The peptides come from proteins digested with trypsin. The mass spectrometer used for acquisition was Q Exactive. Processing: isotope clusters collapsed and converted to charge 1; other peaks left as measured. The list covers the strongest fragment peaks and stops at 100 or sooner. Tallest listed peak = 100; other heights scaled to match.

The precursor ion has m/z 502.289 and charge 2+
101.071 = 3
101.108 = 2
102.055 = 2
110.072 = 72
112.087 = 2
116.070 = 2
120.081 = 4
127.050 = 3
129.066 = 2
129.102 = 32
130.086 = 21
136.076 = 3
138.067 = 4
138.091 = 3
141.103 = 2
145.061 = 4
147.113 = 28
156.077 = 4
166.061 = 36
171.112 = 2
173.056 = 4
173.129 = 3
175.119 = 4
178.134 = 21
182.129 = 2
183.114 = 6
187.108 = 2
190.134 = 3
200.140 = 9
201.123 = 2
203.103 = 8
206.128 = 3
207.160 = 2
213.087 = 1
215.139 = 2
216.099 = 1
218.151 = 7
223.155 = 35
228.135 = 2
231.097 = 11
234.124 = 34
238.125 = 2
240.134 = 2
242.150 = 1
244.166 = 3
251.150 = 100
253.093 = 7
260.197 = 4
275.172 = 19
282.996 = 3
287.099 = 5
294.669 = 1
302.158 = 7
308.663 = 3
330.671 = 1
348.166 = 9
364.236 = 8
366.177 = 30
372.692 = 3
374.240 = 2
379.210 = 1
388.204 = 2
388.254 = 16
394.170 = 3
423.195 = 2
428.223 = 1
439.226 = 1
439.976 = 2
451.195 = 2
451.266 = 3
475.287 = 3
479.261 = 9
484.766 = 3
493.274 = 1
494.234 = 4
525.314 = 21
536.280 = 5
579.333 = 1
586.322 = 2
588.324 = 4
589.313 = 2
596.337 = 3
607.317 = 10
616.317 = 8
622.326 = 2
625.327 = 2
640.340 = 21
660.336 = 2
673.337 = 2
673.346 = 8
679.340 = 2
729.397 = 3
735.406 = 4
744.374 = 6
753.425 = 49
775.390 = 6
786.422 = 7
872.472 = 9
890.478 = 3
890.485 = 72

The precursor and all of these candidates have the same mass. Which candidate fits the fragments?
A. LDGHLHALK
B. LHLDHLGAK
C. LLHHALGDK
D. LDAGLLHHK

B (LHLDHLGAK).

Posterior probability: 0.99
Annotated peaks:
101.07: int(GA-CO)
101.11: immonium K
110.07: immonium H
129.07: int(GA)
129.10: y1-H2O+
130.09: y1-NH3+
147.11: y1+
171.11: int(LG)
200.14: y2-H2O+
201.12: y2-NH3+
218.15: y2+
223.16: a2+
240.13: b4++
242.15: int(LGA)
251.15: b2+
253.09: int(DH)
275.17: y3+
308.66: b5++
364.24: b3+
366.18: int(HLD)
379.21: int(HLGA)
388.25: y4+
423.20: int(DHLG)
451.27: a4+
479.26: b4+
525.31: y5+
588.32: a5+
616.32: b5+
622.33: y6-H2O+
640.34: y6+
729.40: b6+
735.41: y7-H2O+
753.43: y7+
786.42: b7+
872.47: y8-H2O+
890.49: y8+